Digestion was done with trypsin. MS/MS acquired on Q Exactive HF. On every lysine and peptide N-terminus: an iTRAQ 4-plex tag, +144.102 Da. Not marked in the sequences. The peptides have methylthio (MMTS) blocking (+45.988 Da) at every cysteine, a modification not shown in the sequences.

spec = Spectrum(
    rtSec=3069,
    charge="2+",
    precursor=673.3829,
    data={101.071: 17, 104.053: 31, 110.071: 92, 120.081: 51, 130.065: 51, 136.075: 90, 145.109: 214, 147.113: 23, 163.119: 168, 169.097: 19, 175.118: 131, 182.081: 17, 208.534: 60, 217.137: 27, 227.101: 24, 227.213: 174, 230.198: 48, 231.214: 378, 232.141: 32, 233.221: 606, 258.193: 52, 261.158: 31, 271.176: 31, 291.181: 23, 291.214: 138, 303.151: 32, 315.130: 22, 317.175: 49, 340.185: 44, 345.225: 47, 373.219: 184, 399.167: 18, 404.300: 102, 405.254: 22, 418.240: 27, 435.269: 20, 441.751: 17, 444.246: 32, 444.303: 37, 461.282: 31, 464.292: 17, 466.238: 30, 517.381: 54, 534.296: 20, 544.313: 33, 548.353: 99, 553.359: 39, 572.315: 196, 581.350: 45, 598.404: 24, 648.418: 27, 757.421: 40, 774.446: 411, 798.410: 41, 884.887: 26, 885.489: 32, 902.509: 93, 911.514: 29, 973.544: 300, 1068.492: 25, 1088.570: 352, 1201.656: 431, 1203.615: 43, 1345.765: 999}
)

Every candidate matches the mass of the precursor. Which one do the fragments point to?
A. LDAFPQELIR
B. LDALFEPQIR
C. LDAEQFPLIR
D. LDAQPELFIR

Answer: D
The counts of b and y ions that match are 6 for A, 6 for B, 6 for C and 11 for D.

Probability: 99%
Fragment annotation: 101.071 -> Imm-Q, 120.081 -> Imm-F, 145.109 -> intact tag, 175.118 -> y1, 230.198 -> a1, 258.193 -> b1, 271.176 -> y2-17, 315.130 -> DAQ internal, 340.185 -> PEL internal, 345.225 -> a2, 373.219 -> b2, 418.240 -> y3-17, 435.269 -> y3, 548.353 -> y4, 572.315 -> b4, 757.421 -> y6-17, 774.446 -> y6, 798.410 -> b6, 885.489 -> y7-17, 902.509 -> y7, 973.544 -> y8, 1088.570 -> y9